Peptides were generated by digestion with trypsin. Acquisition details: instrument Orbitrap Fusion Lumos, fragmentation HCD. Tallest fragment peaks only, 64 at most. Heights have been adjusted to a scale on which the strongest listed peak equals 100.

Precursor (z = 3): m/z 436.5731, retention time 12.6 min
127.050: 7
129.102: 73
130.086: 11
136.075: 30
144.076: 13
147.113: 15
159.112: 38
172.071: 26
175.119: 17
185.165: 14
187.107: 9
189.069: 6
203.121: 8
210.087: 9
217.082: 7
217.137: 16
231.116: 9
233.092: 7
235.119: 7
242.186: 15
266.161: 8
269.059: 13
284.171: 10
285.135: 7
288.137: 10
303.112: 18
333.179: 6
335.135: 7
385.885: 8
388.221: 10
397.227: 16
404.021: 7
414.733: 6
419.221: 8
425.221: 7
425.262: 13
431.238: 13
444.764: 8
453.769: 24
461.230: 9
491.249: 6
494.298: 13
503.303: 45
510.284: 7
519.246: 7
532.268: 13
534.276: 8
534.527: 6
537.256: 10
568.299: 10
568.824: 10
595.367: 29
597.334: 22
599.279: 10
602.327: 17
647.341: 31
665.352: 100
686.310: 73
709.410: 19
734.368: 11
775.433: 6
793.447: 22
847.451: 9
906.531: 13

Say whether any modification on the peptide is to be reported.
Nope.

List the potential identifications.
NGMVLKPHFHK (99%)

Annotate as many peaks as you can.
665.352 y5+
129.102 y1-H2O+
503.303 y8++
172.071 b2+
453.769 y7++
597.334 y10++
793.447 y6+
303.112 b3+
397.227 y6++
147.113 y1+
906.531 y7+
431.238 y3+
144.076 a2+
130.086 y1-NH3+
568.299 y4+
288.137 GMV internal
568.824 y9++
284.171 y2+
266.161 y2-H2O+
510.284 KPHF internal
519.246 PHFH internal
333.179 y5++
Likely interfering peptide: YNGLIHR, 2+, precursor 436.74. Ions: y1+ 175.119, b3+ 335.135, y3+ 425.262, y5+ 595.367, y6+ 709.410